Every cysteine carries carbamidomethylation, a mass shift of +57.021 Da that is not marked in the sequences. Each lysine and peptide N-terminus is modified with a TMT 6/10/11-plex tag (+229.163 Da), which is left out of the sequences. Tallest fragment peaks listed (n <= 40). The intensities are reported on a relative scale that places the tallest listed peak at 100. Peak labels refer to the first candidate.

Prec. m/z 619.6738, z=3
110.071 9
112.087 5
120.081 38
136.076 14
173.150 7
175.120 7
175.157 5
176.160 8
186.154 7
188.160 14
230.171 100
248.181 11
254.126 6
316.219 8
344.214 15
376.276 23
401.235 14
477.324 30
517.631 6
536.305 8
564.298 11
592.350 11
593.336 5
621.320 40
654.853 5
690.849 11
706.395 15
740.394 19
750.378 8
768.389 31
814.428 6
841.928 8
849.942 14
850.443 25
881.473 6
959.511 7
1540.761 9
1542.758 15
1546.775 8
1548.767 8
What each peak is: 230.171 is intact tag, 621.320 is b4, 120.081 is Imm-F, 768.389 is b5, 477.324 is y2, 376.276 is y1, 740.394 is a5, 344.214 is b1, 706.395 is y4, 401.235 is b2, 136.076 is Imm-Y, 564.298 is b3, 592.350 is y3, 690.849 is b10++, 536.305 is a3, 316.219 is a1, 750.378 is b5-H2O, 959.511 is y6-NH3, 881.473 is b6, 112.087 is Imm-R-NH3
Candidate: NGYGFINRNDTK - high, 99%
Modified residues: only the fixed ones | Formula: C76[13C]8H131N21[15N]2O24 | Precursor mass error: +2.7 ppm | Intensity explained: 70% | Bond coverage: 10 of 11 | Residues the ladder does not order: N7-R8

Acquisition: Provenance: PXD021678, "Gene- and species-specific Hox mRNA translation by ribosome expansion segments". Sample organism: Mus musculus. Sample details: strain: C3H/10T1/2; material: cell lysate; extract: 4xS1m aptamer RNA pulldown, RNase A eluate. enzyme=trypsin. Which instrument and fragmentation? LTQ Orbitrap Elite and HCD.